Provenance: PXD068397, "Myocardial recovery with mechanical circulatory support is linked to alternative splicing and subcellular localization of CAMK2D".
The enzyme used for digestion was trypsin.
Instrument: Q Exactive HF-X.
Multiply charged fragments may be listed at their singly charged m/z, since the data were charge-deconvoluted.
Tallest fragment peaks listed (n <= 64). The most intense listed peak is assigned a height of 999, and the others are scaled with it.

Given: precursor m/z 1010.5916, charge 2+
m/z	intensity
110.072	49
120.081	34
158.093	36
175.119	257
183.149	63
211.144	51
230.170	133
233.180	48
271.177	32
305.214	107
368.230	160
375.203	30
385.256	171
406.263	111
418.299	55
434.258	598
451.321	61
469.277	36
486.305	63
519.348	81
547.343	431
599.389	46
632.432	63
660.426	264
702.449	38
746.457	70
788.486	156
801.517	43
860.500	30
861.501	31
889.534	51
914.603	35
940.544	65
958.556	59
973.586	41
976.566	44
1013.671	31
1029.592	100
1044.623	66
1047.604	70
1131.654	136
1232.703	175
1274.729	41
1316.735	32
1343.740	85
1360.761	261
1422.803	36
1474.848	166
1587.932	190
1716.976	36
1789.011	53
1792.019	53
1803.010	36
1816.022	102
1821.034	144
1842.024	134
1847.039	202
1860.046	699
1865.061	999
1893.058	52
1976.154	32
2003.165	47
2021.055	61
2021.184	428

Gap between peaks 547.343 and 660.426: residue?
The interval measures 113.083 and matches leucine or isoleucine (L/I), residue mass 113.084.

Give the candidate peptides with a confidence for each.
(+304.21)-ELIQTSALNFLTPLR [99%]

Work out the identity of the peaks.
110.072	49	?
120.081	34	immonium F
158.093	36	y1-NH3
175.119	257	y1
183.149	63	internal PL-CO
211.144	51	internal PL
230.170	133	?
233.180	48	?
271.177	32	y2-NH3
305.214	107	cleaved tag
368.230	160	y3-NH3
375.203	30	internal LNF
385.256	171	y3
406.263	111	a1
418.299	55	?
434.258	598	b1
451.321	61	?
469.277	36	y4-NH3
486.305	63	y4
519.348	81	a2
547.343	431	b2
599.389	46	y5
632.432	63	a3
660.426	264	b3
702.449	38	?
746.457	70	y6
788.486	156	b4
801.517	43	?
860.500	30	y7
861.501	31	y7 13C
889.534	51	b5
914.603	35	?
940.544	65	?
958.556	59	b6-H2O
973.586	41	y8
976.566	44	b6
1013.671	31	?
1029.592	100	b7-H2O
1044.623	66	y9
1047.604	70	b7
1131.654	136	y10
1232.703	175	y11
1274.729	41	b9
1316.735	32	?
1343.740	85	y12-NH3
1360.761	261	y12
1422.803	36	?
1474.848	166	?
1587.932	190	?
1716.976	36	?
1789.011	53	?
1792.019	53	?
1803.010	36	?
1816.022	102	?
1821.034	144	?
1842.024	134	?
1847.039	202	?
1860.046	699	?
1865.061	999	?
1893.058	52	?
1976.154	32	?
2003.165	47	?
2021.055	61	?
2021.184	428	?

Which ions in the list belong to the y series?
y1, y3, y4, y5, y6, y7, y8, y9, y10, y11 and y12.

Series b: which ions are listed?
b1, b2, b3, b4, b5, b6, b7 and b9.